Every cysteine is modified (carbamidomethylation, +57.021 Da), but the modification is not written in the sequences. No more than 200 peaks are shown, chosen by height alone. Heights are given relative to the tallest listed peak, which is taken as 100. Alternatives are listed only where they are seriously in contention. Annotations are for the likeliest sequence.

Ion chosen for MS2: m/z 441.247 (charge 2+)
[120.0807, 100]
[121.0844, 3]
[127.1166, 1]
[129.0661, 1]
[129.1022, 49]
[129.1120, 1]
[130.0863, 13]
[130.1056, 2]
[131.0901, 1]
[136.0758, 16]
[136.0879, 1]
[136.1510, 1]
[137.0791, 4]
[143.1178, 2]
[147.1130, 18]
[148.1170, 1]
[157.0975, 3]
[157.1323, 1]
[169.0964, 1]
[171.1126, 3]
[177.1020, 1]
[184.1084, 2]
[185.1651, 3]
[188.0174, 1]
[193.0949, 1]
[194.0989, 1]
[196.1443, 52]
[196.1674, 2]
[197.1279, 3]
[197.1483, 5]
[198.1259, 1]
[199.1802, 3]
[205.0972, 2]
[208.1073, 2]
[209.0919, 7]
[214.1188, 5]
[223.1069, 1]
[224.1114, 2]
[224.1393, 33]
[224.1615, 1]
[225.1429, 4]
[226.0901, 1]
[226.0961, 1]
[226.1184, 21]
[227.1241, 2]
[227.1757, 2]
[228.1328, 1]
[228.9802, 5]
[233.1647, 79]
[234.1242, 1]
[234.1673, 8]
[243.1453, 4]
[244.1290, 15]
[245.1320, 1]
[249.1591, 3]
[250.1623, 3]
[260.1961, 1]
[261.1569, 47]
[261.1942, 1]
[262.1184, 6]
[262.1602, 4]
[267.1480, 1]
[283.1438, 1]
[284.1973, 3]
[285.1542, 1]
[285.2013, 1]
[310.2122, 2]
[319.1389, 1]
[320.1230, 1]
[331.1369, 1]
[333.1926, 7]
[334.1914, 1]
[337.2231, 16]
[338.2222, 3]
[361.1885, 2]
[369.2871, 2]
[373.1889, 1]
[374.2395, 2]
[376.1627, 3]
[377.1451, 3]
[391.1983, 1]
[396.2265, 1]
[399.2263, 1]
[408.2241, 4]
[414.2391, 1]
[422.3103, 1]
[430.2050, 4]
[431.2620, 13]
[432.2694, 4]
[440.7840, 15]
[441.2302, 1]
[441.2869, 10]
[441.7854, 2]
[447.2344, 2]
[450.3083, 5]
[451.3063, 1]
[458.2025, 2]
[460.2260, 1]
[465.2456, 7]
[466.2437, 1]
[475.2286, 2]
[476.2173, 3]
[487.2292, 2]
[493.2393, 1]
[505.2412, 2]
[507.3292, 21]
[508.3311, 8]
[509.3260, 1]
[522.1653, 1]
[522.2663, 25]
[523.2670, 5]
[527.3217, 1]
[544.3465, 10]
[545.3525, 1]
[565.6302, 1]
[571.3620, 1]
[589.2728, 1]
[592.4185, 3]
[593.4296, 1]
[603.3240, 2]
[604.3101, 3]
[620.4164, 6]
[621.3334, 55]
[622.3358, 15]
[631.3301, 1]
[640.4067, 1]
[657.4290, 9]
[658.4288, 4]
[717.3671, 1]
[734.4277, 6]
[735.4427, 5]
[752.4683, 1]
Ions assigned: {"120.08": "Imm-F", "121.08": "Imm-F M+1", "129.10": "y1-18", "130.09": "y1-17", "130.11": "y1-18 M+1", "131.09": "y1-17 M+1", "147.11": "y1", "148.12": "y1 M+1", "157.10": "internal VG", "177.10": "internal GF-28", "205.10": "internal GF", "214.12": "internal VGG", "233.16": "a2", "234.12": "internal FN-28", "234.17": "a2 M+1", "243.15": "y2-18", "244.13": "y2-17", "245.13": "y2-17 M+1", "261.16": "b2", "262.12": "internal FN", "262.16": "b2 M+1", "319.14": "internal GFN", "361.19": "internal VGGF", "376.16": "internal GGFN", "391.20": "y3-17", "408.22": "y3", "447.23": "y4-18", "465.25": "y4", "505.24": "y5-17", "522.27": "y5", "523.27": "y5 M+1", "603.32": "b6-18", "604.31": "y6-17", "621.33": "b6", "622.34": "b6 M+1", "717.37": "b7-18"}
Sequence: FIVGGFNK
Estimated confidence: 0.99
Could also be: none found
Mods: none; Chemical formula: C43H64N10O10; Cleavages seen: 6 of 7; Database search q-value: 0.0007; Residues the ladder does not order: F1-I2

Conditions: Sample conditions: organism: Metallosphaera javensis and Candidatus Micrarchaeota ARM-1; material: whole cells; treatment: co-culture with symbiont ARM-1. The digesting enzyme was trypsin. Run on Orbitrap Exploris 480, fragmented with HCD.